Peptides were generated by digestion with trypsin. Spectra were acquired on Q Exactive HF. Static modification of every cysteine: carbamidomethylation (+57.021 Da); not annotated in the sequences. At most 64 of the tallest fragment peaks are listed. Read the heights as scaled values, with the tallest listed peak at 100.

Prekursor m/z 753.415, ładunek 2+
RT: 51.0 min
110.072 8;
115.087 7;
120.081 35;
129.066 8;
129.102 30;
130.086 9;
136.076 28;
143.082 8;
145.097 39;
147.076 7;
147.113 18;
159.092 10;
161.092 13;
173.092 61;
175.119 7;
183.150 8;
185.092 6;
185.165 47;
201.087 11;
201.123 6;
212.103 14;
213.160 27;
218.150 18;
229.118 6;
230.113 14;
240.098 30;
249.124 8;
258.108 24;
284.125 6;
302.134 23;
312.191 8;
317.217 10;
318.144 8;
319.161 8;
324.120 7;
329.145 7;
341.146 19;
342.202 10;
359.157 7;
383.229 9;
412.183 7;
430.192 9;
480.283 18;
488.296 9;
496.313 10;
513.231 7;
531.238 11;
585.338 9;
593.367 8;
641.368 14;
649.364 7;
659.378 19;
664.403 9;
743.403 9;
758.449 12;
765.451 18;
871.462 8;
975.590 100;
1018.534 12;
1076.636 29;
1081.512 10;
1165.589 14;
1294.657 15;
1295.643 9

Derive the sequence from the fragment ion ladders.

From precursor m/z 753.415 and charge 2+, the neutral mass comes to 1504.815 Da.

In the y series, reading runs from the C-terminus and begins at water plus a proton (19.018):
y1 147.113: +128.095 = K
y2 218.150: +71.037 = A
y3 317.217: +99.067 = V
y4 480.283: +163.066 = Y
y5 593.367: +113.084 = L/I
y6 664.403: +71.036 = A
y7 765.451: +101.048 = T
y9 975.590: +210.139 = a mass that would fit L/I + P
y10 1076.636: +101.046 = T
The whole peptide (MH+) lies 429.19 above the last y ion, matching unidentified residues

b series, read from the N-terminus, starting from a proton (1.007):
b2 173.092: +172.085 = a mass that would fit A + T
b3 302.134: +129.042 = E
b4 430.192: +128.058 = Q
b5 531.238: +101.046 = T

Together the steps give [gap 172.085]EQT[gap 210.139]TALYVAK, with each open stretch written as its mass. I and L are not distinguished.

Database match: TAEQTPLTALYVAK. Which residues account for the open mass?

- TA: calculated 172.085, observed 172.085
- PL: calculated 210.137, observed 210.139
Total: 1504.814 Da calculated, 1504.815 Da from the precursor.

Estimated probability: 99%
Annotated peaks: y9 975.590, b2 173.092, a2 145.097, y1-H2O 129.102, internal EQ-H2O 240.098, y10 1076.636, immonium Y 136.076, internal EQ 258.108, b3 302.134, internal EQT-H2O 341.146, internal PLTALY 659.378, y7 765.451, y1 147.113, y2 218.150, y4 480.283, internal QT-H2O 212.103, internal QT 230.113, b5 531.238, internal AE 201.087, y3 317.217, internal PLTAL 496.313, b4 430.192, y7^2 383.229, y1-NH3 130.086, y9^2 488.296, y6 664.403, internal TPL 312.191, y5 593.367, b5-H2O 513.231, internal EQT 359.157, internal AEQ 329.145, b4-H2O 412.183, b3-H2O 284.125, y2-NH3 201.123